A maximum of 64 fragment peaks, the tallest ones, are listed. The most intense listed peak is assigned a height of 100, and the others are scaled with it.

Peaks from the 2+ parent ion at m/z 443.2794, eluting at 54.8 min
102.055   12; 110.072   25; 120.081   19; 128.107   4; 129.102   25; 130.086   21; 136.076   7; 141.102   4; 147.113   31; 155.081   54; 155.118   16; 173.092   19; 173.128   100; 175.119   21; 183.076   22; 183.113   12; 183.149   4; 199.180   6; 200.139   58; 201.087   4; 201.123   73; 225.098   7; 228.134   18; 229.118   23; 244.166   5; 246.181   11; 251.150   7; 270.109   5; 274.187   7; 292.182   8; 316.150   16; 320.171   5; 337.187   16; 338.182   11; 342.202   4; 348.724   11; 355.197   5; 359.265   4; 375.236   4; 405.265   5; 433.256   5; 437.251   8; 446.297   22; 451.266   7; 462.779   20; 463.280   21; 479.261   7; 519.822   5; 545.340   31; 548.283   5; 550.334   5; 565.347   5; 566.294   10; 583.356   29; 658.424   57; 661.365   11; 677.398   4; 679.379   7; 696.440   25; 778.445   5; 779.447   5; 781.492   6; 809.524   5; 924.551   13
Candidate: NILGILSR
Match probability: 0.60
Next best: NLLLERK (0.30); NLLTGLVR (0.05)
Observed mass: 884.544 Da
Marked peaks (first sequence):
a2 200.139
y6 658.424
y5 545.340
y1 175.119
b2 228.134
y3 375.236
Probably co-isolated: EASIDILHSIVK [z=3] - y1 147.113, b2 201.087, y2 246.181, y3 359.265, y4 446.297, y5 583.356, y6 696.440, y7 809.524, y8 924.551

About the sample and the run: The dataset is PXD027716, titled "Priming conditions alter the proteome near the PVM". The biological material was derived from Mus musculus. Experimental condition: strain: T. gondii ME49 expressing GFP and luciferase; material: bone marrow-derived dendritic cells; treatment: Toxoplasma gondii infection; time: 2 h post-infection. Protease used: trypsin. Peptides were fragmented with HCD and the spectra were recorded on Q Exactive HF.